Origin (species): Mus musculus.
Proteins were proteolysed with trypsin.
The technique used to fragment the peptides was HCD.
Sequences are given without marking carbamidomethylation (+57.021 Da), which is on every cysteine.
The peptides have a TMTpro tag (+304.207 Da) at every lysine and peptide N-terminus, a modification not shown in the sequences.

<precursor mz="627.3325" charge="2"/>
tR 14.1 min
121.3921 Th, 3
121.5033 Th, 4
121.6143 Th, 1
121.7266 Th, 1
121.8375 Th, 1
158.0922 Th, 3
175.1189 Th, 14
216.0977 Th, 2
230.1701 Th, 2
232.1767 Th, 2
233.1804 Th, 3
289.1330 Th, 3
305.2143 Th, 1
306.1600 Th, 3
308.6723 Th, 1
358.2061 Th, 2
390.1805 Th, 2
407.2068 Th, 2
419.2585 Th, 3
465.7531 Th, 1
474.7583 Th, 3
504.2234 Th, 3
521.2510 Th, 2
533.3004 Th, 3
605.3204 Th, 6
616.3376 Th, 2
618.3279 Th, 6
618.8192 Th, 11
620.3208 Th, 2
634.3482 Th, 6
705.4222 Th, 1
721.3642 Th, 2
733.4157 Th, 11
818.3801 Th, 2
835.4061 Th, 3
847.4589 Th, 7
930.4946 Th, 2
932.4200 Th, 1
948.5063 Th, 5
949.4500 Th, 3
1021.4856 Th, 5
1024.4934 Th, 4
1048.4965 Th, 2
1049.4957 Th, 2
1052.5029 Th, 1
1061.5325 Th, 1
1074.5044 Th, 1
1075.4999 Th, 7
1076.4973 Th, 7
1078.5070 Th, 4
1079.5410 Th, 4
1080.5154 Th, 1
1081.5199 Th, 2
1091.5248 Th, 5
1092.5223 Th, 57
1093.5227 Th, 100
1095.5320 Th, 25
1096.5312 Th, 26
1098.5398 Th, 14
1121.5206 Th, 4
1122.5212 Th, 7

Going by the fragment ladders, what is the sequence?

Precursor neutral mass is 1252.650 Da (m/z 627.3325, charge state 2+).

y series, reading in from the C-terminus, initial value water plus a proton (19.018):
y1 175.1189: +156.1011 = R
y2 306.1600: +131.0411 = M
y3 407.2068: +101.0468 = T
y4 521.2510: +114.0442 = N
y5 620.3208: +99.0698 = V
y6 721.3642: +101.0434 = T
y7 835.4061: +114.0419 = N
MH+ minus the last y ion: 418.25 = N with the terminal +304.21

With a proton (1.007) as the starting point, the b ladder from the N-terminus reads:
b1 419.2585: +418.2512 = N with the terminal +304.21
b2 533.3004: +114.0419 = N
b3 634.3482: +101.0478 = T
b4 733.4157: +99.0675 = V
b5 847.4589: +114.0432 = N
b6 948.5063: +101.0474 = T
b7 1079.5410: +131.0347 = M
Whole peptide (MH+, less water) minus the last b ion: 156.11 = R

The assignment is NNTVNTMR, and calculation gives its mass as 1252.652 Da.

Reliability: 99%
Interpreted peaks:
* 158.0922 = y1-NH3
* 175.1189 = y1
* 289.1330 = y2-NH3
* 305.2143 = tag ion
* 306.1600 = y2
* 390.1805 = y3-NH3
* 407.2068 = y3
* 419.2585 = b1
* 504.2234 = y4-NH3
* 521.2510 = y4
* 533.3004 = b2
* 616.3376 = b3-H2O
* 618.3279 = prec-H2O++
* 618.8192 = prec-NH3++
* 620.3208 = y5
* 634.3482 = b3
* 705.4222 = a4
* 721.3642 = y6
* 733.4157 = b4
* 818.3801 = y7-NH3
* 835.4061 = y7
* 847.4589 = b5
* 930.4946 = b6-H2O
* 948.5063 = b6
* 1061.5325 = b7-H2O
* 1079.5410 = b7